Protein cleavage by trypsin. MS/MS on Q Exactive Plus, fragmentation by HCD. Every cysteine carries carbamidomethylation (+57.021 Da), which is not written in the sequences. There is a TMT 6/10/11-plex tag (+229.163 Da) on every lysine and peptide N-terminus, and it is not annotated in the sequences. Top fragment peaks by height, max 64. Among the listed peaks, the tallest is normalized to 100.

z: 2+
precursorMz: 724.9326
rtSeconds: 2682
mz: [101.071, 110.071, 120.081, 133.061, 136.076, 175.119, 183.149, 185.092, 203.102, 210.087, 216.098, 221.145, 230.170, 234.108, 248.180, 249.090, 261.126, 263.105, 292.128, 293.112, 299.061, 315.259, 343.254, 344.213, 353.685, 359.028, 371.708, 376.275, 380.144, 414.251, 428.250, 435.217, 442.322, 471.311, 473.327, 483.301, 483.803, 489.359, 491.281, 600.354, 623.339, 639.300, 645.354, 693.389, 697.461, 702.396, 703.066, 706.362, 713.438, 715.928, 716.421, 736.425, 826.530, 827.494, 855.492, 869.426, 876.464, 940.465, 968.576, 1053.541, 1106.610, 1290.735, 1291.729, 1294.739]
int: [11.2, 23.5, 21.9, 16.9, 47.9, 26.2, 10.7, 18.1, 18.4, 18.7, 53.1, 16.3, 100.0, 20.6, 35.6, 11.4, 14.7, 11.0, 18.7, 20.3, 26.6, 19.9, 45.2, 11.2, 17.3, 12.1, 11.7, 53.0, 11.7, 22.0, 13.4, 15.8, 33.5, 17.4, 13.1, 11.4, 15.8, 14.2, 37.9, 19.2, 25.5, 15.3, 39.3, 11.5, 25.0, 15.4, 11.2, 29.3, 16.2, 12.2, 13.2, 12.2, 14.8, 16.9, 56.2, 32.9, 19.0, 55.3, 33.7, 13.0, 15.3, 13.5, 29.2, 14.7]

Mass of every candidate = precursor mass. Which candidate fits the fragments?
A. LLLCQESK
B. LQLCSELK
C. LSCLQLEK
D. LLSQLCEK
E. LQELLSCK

E fits best. Matches among the b and y ions: 3 for A, 5 for B, 3 for C, 3 for D and 9 for E.

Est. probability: 0.99
Assigned peaks: tag ion 230.170; y1 376.275; b1 343.254; y3 623.339; a1 315.259; b3 600.354; b2 471.311; b4 713.438; y7 1106.610; b5 826.530; parent-NH3++ 716.421; y4 736.425; parent-H2O++ 715.928; imm. Q 101.071